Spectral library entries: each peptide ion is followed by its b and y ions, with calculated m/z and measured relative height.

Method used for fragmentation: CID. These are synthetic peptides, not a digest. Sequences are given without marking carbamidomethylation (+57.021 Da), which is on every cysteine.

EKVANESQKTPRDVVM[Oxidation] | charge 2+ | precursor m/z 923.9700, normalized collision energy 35
357.213	7	b3
428.250	3	b4
507.764	2	b9^2
545.290	2	y9^2
588.806	1	y10^2
635.318	1	y5
653.327	7	y11^2
671.336	8	b6
684.865	5	b12^2
710.348	2	y12^2
732.371	78	y6
742.379	29	b13^2
745.867	23	y13^2
758.368	5	b7
791.913	30	b14^2
795.401	28	y14^2
833.419	88	y7
841.447	100	b15^2
859.449	16	y15^2
886.427	17	b8
961.514	20	y8
1014.521	31	b9
1089.572	9	y9
1115.569	23	b10
1176.604	29	y10
1305.647	10	y11
1419.690	6	y12
1490.727	3	y13
1589.795	1	y14

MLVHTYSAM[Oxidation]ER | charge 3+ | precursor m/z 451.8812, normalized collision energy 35
245.132	13	b2
261.621	2	y4^2
304.162	2	y2
305.137	3	y5^2
373.189	6	b6^2
386.668	6	y6^2
416.705	3	b7^2
437.192	4	y7^2
481.259	3	b4
505.722	5	y8^2
522.234	6	y4
555.256	100	y9^2
582.307	1	b5
609.266	15	y5
611.798	49	y10^2
745.370	2	b6
772.329	3	y6
873.377	3	y7

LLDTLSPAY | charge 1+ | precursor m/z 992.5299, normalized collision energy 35
342.202	3	b3
350.171	15	y3
437.203	39	y4
443.250	6	b4
550.287	3	y5
556.334	13	b5
643.366	100	b6
651.335	4	y6
740.419	5	b7
766.362	6	y7
811.456	38	b8

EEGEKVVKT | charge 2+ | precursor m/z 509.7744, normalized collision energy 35
248.160	75	y2
445.157	50	b4
446.297	50	y4
450.245	100	b8^2
574.392	25	y5
672.320	25	b6
760.456	75	y7
771.388	75	b7

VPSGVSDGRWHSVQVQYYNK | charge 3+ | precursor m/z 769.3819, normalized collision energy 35
284.160	5	b3
341.182	7	b4
424.219	5	y3
440.250	7	b5
564.788	2	y9^2
587.282	7	y4
589.789	12	b11^2
633.317	17	y10^2
642.309	12	b7
682.839	7	b13^2
699.331	2	b8
715.341	12	y5
726.357	12	y11^2
746.868	17	b14^2
796.402	10	b15^2
814.409	7	y6
832.918	21	y13^2
860.432	12	b16^2
890.432	10	y14^2
933.948	62	y15^2
941.963	7	b17^2
942.468	21	y7
983.482	14	y16^2
1011.993	50	y17^2
1023.495	14	b18^2
1041.536	10	y8
1055.509	100	y18^2
1080.516	7	b19^2
1104.035	26	y19^2
1128.568	10	y9

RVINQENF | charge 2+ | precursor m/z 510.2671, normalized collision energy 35
166.086	32	y1
256.177	3	b2
280.129	29	y2
369.261	58	b3
370.706	18	b6^2
409.172	8	y3
427.728	100	b7^2
483.304	18	b4
537.230	5	y4
611.362	24	b5
651.273	37	y5
740.405	53	b6
764.357	5	y6
854.448	50	b7

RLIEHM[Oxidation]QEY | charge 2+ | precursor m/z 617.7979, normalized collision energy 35
182.081	2	y1
270.192	2	b2
311.124	1	y2
325.193	4	b5^2
383.277	9	b3
398.710	8	b6^2
439.182	2	y3
462.740	27	b7^2
512.319	17	b4
527.261	100	b8^2
586.218	99	y4
649.378	24	b5
723.277	8	y5
796.413	14	b6
852.319	3	y6
924.472	4	b7
965.403	1	y7

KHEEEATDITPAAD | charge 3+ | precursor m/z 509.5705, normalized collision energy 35
205.082	3	y2
373.172	10	y4
527.246	3	b9^2
577.770	20	b10^2
661.815	22	b12^2
697.333	100	b13^2
699.805	3	y13^2

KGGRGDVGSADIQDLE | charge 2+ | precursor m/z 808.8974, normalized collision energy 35
399.246	2	b4
443.230	2	b10^2
456.268	1	b5
500.744	7	b11^2
504.230	6	y4
557.286	6	b12^2
571.295	20	b6
617.314	9	y5
621.315	14	b13^2
670.363	26	b7
678.829	100	b14^2
687.828	9	y13^2
716.339	2	y14^2
727.385	7	b8
732.341	1	y6
735.371	73	b15^2
744.850	12	y15^2
814.417	1	b9
885.454	9	b10
947.432	3	y9
1000.481	37	b11
1046.500	10	y10
1113.565	18	b12
1241.623	3	b13
1356.650	2	b14
1431.671	2	y14
1488.693	7	y15

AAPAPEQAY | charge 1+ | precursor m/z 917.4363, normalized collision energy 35
381.177	1	y3
537.267	1	b6
607.272	46	y5
665.325	7	b7
736.362	21	b8
775.362	100	y7

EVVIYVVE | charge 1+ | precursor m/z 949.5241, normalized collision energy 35
328.187	3	b3
441.271	5	b4
509.261	7	y4
604.334	31	b5
622.345	5	y5
703.403	100	b6
721.413	2	y6
802.471	85	b7

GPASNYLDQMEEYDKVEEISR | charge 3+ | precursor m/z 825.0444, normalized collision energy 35
262.151	2	y2
313.151	4	b4
375.235	5	y3
427.194	6	b5
430.745	5	y7^2
488.259	7	y8^2
504.278	5	y4
569.791	8	y9^2
590.257	6	b6
633.320	21	y5
634.312	17	y10^2
698.833	13	y11^2
703.341	7	b7
732.389	20	y6
764.353	21	y12^2
818.368	4	b8
828.383	4	y13^2
860.484	11	y7
871.372	3	b15^2
885.896	62	y14^2
920.907	9	b16^2
942.438	95	y15^2
946.427	8	b9
975.511	6	y8
985.428	6	b17^2
1023.970	83	y16^2
1049.949	5	b18^2
1077.467	7	b10
1080.991	65	y17^2
1106.491	12	b19^2
1124.507	100	y18^2
1138.574	12	y9
1150.007	5	b20^2
1160.026	62	y19^2
1206.510	4	b11
1208.552	3	y20^2
1267.616	3	y10
1335.552	3	b12
1396.659	3	y11
1498.615	2	b13
1613.642	2	b14

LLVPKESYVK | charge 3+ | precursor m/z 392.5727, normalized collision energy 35
227.175	12	b2
326.244	2	b3
377.211	2	y6^2
425.737	25	y7^2
475.271	100	y8^2
531.813	21	y9^2

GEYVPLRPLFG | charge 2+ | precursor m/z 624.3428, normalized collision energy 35
350.135	22	b3
400.245	5	y7^2
433.245	9	y4
449.203	34	b4
449.779	7	y8^2
513.293	3	b9^2
531.311	4	y9^2
546.256	3	b5
586.827	21	b10^2
589.346	6	y5
595.832	11	y10^2
659.340	4	b6
702.430	1	y6
799.482	100	y7
815.441	13	b7
898.551	5	y8
1025.578	3	b9
1061.614	1	y9